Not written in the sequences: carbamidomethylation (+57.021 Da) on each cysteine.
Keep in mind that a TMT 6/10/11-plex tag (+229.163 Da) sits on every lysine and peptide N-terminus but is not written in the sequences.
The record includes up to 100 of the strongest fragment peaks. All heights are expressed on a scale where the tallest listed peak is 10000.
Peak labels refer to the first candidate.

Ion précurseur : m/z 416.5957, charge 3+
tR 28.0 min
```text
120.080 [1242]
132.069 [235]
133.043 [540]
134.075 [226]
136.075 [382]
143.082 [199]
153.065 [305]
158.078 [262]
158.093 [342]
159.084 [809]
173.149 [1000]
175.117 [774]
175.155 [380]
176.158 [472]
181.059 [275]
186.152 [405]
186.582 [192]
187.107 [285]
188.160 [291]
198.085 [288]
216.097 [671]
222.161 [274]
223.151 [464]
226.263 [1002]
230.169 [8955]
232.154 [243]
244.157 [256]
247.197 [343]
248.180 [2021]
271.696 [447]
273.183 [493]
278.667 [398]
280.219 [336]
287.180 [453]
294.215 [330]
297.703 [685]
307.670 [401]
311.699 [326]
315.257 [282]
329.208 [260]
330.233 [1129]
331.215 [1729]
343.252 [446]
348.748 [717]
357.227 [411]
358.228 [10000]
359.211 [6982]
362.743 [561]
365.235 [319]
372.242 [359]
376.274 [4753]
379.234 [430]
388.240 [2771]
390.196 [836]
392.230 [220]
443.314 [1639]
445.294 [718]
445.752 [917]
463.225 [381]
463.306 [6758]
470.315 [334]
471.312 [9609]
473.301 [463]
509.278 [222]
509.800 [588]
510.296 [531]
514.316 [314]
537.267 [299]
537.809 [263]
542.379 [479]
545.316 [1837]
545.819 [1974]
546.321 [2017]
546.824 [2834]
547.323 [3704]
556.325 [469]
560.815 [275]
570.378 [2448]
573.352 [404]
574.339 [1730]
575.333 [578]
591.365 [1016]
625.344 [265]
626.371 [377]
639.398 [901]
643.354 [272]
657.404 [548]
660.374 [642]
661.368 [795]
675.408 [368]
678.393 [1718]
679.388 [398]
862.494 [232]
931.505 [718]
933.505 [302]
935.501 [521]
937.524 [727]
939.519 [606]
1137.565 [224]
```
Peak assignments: 376.274: y1 | 463.306: y2 | 232.154: y2(2+) | 591.365: y3 | 678.393: y4 | 358.228: b1 | 471.312: b2 | 570.378: b3 | 657.404: b4 | 445.294: y2-H2O | 223.151: y2-H2O(2+) | 573.352: y3-H2O | 574.339: y3-NH3 | 287.180: y3-H2O(2+) | 661.368: y4-NH3 | 639.398: b4-H2O | 330.233: a1 | 443.314: a2 | 542.379: a3 | 187.107: internal VS | 198.085: internal SQ-H2O | 216.097: internal SQ | 230.169: cleaved tag
Sequence: QLVSQSK
P(correct): 0.99
PTMs: only the fixed ones
Calculated monoisotopic mass: 1246.7651 Da
Taxon: Homo sapiens

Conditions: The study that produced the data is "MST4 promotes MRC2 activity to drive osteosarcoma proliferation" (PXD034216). Sample origin: Homo sapiens. Sample conditions: strain: SaOS-2; material: osteosarcoma cells; tmt mix: MST4 overexpression and empty vector control, three replicates each. Proteins were digested with trypsin. The mass spectrometer used was Orbitrap Fusion, with HCD as the fragmentation method.